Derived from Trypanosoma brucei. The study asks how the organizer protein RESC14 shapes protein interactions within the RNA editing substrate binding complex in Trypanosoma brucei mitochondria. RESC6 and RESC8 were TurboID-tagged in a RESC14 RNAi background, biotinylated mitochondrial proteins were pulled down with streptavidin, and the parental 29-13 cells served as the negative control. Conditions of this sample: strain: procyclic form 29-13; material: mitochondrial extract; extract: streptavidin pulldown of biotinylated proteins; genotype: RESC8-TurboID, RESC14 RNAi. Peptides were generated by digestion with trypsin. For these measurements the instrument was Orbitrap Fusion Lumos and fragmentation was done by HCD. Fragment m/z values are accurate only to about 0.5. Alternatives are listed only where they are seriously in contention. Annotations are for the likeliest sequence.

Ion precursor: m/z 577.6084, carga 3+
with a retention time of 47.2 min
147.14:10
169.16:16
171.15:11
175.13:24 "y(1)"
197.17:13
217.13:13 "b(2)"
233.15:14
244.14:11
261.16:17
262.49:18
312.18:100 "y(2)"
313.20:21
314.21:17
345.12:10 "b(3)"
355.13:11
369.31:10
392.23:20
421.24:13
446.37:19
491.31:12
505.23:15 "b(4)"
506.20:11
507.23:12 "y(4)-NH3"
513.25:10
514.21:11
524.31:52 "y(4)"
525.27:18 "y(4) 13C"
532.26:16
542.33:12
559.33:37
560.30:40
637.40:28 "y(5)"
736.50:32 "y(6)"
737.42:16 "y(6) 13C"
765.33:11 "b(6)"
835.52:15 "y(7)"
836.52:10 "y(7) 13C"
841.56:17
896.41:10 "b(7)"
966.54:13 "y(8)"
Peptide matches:
1) TDQC(+57.02)PYMVVLPDHR (99%)
Theoretical neutral mass: 1729.7916 Da
Mass error: +6.8 ppm
Explained intensity: 50%
Protein match: Uncharacterized protein (Tb09.160.0760, Q38FW3)
Protein positions: 197-210
Organism: Trypanosoma brucei
Neutral mass: 1729.803 Da
Order not shown by the fragments: T1-D2, P5-Y6, P11-D12